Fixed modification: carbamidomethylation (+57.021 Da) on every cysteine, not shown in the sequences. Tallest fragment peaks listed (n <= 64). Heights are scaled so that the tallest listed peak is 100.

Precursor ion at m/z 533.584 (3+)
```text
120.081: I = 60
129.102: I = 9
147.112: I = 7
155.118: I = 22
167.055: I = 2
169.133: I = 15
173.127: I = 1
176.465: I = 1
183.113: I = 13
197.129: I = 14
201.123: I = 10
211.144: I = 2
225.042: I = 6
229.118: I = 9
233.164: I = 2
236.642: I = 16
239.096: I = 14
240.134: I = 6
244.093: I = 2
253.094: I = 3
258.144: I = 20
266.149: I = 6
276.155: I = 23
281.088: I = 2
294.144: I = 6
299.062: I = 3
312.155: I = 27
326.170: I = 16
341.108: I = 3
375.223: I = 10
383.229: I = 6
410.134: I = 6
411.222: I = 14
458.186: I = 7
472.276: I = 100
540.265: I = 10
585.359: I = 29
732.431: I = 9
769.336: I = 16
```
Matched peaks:
147.11  y1 +K
276.16  y2 +E
375.22  y3 +V
472.28  y4 +P
236.64  y4²⁺
585.36  y5 +L
732.43  y6 +F
281.09  b2 +S[Phospho]I
410.13  b3 +E
129.10  y1-H2O
258.14  y2-H2O
183.11  b2-H3PO4
312.16  b3-H3PO4
411.22  b4-H3PO4
540.27  b5-H3PO4
769.34  b7-H3PO4
253.09  a2
169.13  int PV-CO
197.13  int PV
201.12  int EV-CO
211.14  int LP
229.12  int EV
244.09  int EN
326.17  int PVE
458.19  int VEND
120.08  Imm-F
Top candidate: S[Phospho]IEVENDFLPVEK (very high, 99%)
Calculated mass: 1597.7277 Da | Residues whose order the peaks leave open: S1-I2, V4-D7

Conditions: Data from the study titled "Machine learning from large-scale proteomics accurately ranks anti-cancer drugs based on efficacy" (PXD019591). The biological source of the sample is Homo sapiens. Peptides were generated by digestion with trypsin. Recorded on Q Exactive Plus.